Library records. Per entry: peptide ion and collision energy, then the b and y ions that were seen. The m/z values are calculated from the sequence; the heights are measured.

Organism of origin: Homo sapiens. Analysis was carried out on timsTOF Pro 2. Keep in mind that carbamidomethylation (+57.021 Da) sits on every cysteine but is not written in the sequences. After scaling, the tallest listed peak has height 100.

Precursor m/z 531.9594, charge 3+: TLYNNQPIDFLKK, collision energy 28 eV
215.139/23 <b2>; 378.202/17 <b3>; 535.360/18 <y4>; 606.288/24 <b5>; 608.838/12 <y10++>; 650.387/27 <y5>; 690.370/25 <y11++>; 734.347/27 <b6>;
746.912/19 <y12++>; 763.471/13 <y6>; 831.400/23 <b7>; 860.524/100 <y7>; 988.583/9 <y8>; 1102.625/24 <y9>

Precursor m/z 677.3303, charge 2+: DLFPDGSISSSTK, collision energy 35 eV
229.118/43 <b2>; 248.160/28 <y2>; 376.187/64 <b3>; 509.257/27 <y5>; 622.341/33 <y6>; 709.373/62 <y7>; 732.320/35 <b7>; 766.394/37 <y8>;
845.404/38 <b8>; 881.421/100 <y9>; 978.474/83 <y10>; 1019.468/44 <b10>; 1106.500/49 <b11>; 1125.542/16 <y11>

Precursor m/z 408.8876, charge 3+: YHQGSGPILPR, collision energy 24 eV
298.200/68 <y5++>; 301.130/7 <b2>; 385.256/100 <y3>; 498.340/45 <y4>; 595.393/66 <y5>; 630.263/31 <b6>; 727.316/61 <b7>; 796.468/63 <y8>;
840.400/42 <b8>

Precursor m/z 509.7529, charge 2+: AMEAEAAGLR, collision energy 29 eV
288.203/9 <y2>; 332.127/14 <b3>; 345.224/28 <y3>; 403.165/20 <b4>; 416.262/23 <y4>; 487.299/41 <y5>; 532.207/5 <b5>; 603.244/5 <b6>;
616.341/31 <y6>; 674.281/11 <b7>; 687.378/100 <y7>; 816.421/84 <y8>; 844.387/11 <b9>; 947.461/10 <y9>

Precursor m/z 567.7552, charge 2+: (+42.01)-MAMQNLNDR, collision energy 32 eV
290.146/4 <y2>; 404.189/22 <y3>; 504.194/16 <b4>; 517.273/25 <y4>; 618.237/11 <b5>; 631.316/67 <y5>; 731.321/16 <b6>; 759.374/100 <y6>